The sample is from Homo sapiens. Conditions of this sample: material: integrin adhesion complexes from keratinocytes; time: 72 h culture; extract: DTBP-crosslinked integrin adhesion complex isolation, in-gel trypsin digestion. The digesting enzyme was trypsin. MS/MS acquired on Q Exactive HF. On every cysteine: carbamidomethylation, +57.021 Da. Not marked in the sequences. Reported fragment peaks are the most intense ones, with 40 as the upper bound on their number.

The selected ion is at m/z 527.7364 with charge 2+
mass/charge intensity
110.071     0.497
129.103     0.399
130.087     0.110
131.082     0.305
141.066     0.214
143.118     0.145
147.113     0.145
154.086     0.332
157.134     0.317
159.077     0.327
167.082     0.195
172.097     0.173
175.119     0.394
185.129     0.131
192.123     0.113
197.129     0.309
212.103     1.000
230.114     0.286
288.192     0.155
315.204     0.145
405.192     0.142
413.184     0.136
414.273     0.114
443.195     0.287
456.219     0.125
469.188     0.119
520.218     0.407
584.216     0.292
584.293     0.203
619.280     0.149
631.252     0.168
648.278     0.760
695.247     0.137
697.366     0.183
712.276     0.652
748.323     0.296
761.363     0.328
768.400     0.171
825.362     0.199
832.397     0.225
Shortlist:
1. ASALQDM[Oxidation]M[Oxidation]R [99%]
Mods: oxidation on M7 and oxidation on M8
Calculated mass: 1053.4583 Da
Mass error: -0.1 ppm
Share of listed intensity explained: 55%
Bond coverage: 6 of 8
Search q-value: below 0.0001
Source protein: Exportin-T (XPOT, O43592)
Residues: 475-483
Organism: Homo sapiens
Neutral mass: 1053.458 Da
Order not shown by the fragments: A1-S2
Peak identities: 175.119 y1 | 469.188 y3 | 584.216 y4 | 712.276 y5 | 825.362 y6 | 413.184 y6^2 | 159.077 b2 | 230.114 b3 | 405.192 y3-CH4SO | 520.218 y4-CH4SO | 648.278 y5-CH4SO | 695.247 y5-NH3 | 761.363 y6-CH4SO | 832.397 y7-CH4SO | 141.066 b2-H2O | 212.103 b3-H2O | 131.082 a2